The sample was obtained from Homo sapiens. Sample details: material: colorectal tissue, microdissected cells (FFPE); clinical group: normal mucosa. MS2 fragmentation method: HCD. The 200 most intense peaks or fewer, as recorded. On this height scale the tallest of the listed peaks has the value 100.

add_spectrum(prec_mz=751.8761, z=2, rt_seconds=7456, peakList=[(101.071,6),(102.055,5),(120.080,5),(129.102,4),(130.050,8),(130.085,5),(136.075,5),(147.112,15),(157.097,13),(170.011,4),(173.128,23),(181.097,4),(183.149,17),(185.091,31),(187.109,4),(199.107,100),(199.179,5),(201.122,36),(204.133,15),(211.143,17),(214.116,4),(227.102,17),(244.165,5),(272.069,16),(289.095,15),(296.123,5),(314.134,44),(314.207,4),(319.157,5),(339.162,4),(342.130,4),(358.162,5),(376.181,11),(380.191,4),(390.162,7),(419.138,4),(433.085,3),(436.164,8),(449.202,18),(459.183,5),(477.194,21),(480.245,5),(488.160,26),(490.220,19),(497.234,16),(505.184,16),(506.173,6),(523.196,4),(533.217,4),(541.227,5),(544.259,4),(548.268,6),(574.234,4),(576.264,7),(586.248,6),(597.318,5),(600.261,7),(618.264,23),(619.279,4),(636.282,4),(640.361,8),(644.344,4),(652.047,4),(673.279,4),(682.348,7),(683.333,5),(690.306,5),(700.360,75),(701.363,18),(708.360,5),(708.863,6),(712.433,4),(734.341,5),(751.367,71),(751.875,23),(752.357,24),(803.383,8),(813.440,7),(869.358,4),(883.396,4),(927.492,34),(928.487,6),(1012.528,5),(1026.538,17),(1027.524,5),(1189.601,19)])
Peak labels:
147.11  y1
204.13  y2
319.16  y3
376.18  y4
490.22  y5
700.36  y7
813.44  y8
927.49  y9
1026.54  y10
1189.60  y11
708.36  y13++
185.09  b2
314.13  b3
477.19  b4
576.26  b5
690.31  b6
803.38  b7
129.10  y1-H2O
130.09  y1-NH3
187.11  y2-NH3
683.33  y7-NH3
296.12  b3-H2O
459.18  b4-H2O
673.28  b6-NH3
157.10  a2
449.20  a4
548.27  a5
751.88  prec++
183.15  int(LP-CO)
199.11  int(PE-CO)
211.14  int(LP)
214.12  int(VN)
227.10  int(PE)
390.16  int(PEY)
497.23  int(PINGN(+0.98))
102.06  imm(E)
136.08  imm(Y)
701.36  y7 13C
708.86  y13++ 13C
928.49  y9 13C
Best candidate: SPEYVNLPINGN(+0.98)GK (99%)
Molecular formula: C66H103N17O23
Share of listed intensity explained: 60%
From protein: Glutathione S-transferase P (GSTP1, P09211)
Taxon: Homo sapiens